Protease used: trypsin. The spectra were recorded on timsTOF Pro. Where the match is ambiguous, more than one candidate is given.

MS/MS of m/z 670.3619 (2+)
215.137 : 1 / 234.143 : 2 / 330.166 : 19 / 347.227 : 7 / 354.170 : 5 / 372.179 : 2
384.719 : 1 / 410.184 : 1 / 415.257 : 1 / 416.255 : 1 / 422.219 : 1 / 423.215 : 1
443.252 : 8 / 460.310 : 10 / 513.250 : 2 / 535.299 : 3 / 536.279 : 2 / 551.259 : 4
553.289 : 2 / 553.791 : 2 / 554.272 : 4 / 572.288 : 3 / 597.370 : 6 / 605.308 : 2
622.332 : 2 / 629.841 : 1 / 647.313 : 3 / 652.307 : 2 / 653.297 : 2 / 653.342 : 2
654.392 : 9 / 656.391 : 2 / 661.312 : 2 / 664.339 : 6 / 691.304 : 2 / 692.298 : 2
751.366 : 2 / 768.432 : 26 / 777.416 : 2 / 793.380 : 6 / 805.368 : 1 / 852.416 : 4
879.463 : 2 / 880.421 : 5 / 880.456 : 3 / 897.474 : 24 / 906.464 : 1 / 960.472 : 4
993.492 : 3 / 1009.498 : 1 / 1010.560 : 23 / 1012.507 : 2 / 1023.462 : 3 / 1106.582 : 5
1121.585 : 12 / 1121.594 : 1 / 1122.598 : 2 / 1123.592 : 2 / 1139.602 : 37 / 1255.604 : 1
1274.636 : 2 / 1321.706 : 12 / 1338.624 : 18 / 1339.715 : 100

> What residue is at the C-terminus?
That is lysine (K).

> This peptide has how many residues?
The peptide has 12 residues.

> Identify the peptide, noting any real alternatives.
SIELENGHLLSK (very strong, 99%)

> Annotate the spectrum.
234.143	y2
347.227	y3
460.310	y4
597.370	y5
654.392	y6
768.432	y7
384.719	y7++
897.474	y8
1010.560	y9
1139.602	y10
330.166	b3
443.252	b4
572.288	b5
880.421	b8
993.492	b9
1106.582	b10
553.791	b10++
879.463	y8-H2O
880.456	y8-NH3
1121.594	y10-H2O
554.272	b5-H2O
852.416	a8
1339.715	precursor
1122.598	y10-H2O iso1
1123.592	y10-H2O iso2

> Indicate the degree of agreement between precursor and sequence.
theoretical_mz=670.3644; error=-3.8 ppm.

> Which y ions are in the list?
y2, y3, y4, y5, y6, y7, y8, y9 and y10.

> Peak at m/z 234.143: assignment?
The annotation at m/z 234.143 is y2, which stands for the last 2 residues (SK), charge 1+.

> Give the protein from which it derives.
6-carboxy-5,6,7,8-tetrahydropterin synthase (Amuc_2146, B2UPS6), residues 8 to 19.